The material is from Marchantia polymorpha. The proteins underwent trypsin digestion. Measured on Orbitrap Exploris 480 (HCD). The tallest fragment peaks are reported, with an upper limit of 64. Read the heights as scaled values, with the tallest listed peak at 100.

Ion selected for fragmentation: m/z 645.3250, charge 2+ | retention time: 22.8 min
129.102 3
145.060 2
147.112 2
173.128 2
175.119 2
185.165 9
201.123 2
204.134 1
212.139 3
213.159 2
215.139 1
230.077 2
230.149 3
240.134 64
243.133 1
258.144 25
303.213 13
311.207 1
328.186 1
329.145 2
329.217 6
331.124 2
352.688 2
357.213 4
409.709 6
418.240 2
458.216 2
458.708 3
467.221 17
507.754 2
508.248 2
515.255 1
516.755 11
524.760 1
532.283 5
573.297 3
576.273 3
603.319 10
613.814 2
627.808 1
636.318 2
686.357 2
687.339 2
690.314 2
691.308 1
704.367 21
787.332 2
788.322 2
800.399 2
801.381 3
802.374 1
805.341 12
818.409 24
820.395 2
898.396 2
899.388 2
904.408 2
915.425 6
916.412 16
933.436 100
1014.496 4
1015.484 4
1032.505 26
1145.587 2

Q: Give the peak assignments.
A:
y1 175.12
y2 303.21
y5 603.32
y6 704.37
y6²⁺ 352.69
y10²⁺ 524.76
b5 458.22
b6 515.26
b8 687.34
b9 801.38
b10 916.41
y6-H2O 686.36
b10-H2O 898.40
b10-NH3 899.39
precursor-H2O²⁺ 636.32

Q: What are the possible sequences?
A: AVASEGATNDAKR (98%)